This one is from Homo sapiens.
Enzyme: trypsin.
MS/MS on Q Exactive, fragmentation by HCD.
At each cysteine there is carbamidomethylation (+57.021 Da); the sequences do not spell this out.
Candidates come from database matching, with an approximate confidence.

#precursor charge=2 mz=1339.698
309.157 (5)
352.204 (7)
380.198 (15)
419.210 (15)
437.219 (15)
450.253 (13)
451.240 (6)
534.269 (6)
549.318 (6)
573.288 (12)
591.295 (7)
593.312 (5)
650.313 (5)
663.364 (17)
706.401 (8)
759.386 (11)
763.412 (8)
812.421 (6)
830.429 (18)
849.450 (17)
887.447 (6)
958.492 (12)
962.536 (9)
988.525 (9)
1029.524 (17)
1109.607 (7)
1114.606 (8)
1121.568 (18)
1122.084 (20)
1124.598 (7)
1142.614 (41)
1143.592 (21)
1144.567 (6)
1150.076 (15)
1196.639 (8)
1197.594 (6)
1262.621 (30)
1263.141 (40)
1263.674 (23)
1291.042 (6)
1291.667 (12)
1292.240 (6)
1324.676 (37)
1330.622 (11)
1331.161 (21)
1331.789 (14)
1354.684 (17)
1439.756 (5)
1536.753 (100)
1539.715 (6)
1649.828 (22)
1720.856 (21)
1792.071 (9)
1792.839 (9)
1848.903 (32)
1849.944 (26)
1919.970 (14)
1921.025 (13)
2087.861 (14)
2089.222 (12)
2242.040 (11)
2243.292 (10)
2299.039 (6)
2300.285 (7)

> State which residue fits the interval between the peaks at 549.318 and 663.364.
For a gap of 114.046, the match is asparagine (N), with residue mass 114.043.

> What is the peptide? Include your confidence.
PGPGAGPGPAAGAALPDQSFLWNVFQR - very strong

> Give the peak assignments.
309.16 b4
352.20 a5
380.20 b5
419.21 b6-18
437.22 b6
450.25 y3
534.27 b7
549.32 y4
573.29 b8-18
591.30 b8
663.36 y5
759.39 b10
812.42 b11-18
830.43 b11
849.45 y6
887.45 b12
958.49 b13
962.54 y7
1029.52 b14
1109.61 y8
1114.61 a15
1121.57 y21^2+
1124.60 b15-18
1142.61 b15
1150.08 y22^2+
1196.64 y9
1262.62 y25^2+
1324.68 y10
1331.16 precursor-17^2+
1354.68 b17
1536.75 y12
1649.83 y13
1720.86 y14
1848.90 y16
1919.97 y17

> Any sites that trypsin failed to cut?
No.